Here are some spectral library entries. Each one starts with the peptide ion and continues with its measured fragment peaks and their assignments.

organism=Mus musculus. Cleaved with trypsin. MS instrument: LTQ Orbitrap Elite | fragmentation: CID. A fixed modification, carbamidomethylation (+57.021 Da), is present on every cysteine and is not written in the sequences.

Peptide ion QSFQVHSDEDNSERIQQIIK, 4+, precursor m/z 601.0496
173.463 62
276.135 56
300.133 29
328.128 29
341.180 40
355.175 109 b_6-H2O^2
363.168 40 b_3
398.693 44 b_7-H2O^2
456.201 35 b_8-H2O^2
473.214 46 b_4-H2O
474.200 136 b_4-NH3
502.939 32
503.273 70
529.761 548
530.011 972
543.269 59
543.522 35
547.281 58 y_18^4
547.530 33 y_18^4 M+1
557.837 38 y_9^2
572.282 113 b_5-H2O
573.273 101 b_5-NH3
578.240 151 b_10-H2O^2
587.796 40
588.036 50
588.290 65
588.535 57
591.812 31
592.046 649
592.295 682
592.544 806
596.549 318 p-H2O^4
596.800 410 p-NH3^4
597.049 999 p-NH3^4 M+1
597.297 690 p-NH3^4 M+2
597.543 110 p-NH3^4 M+3
604.635 225 y_15^3
614.855 261 y_10^2
631.653 69
637.659 518 y_16^3
646.376 36
648.836 46
649.340 98
665.309 31
670.970 172
672.369 69 y_11^2
674.341 47
674.670 130
680.346 152 y_17^3
699.332 29
706.012 125
706.346 232
708.661 62
729.368 145 y_18^3
736.892 91 y_12^2
754.411 44
758.380 32 y_19^3
794.404 99 y_13^2
795.391 284
837.920 343 y_14^2
874.366 48
906.461 47
1005.950 81 b_17-H2O^2
1062.489 43 b_18-H2O^2
Posterior probability: 0.99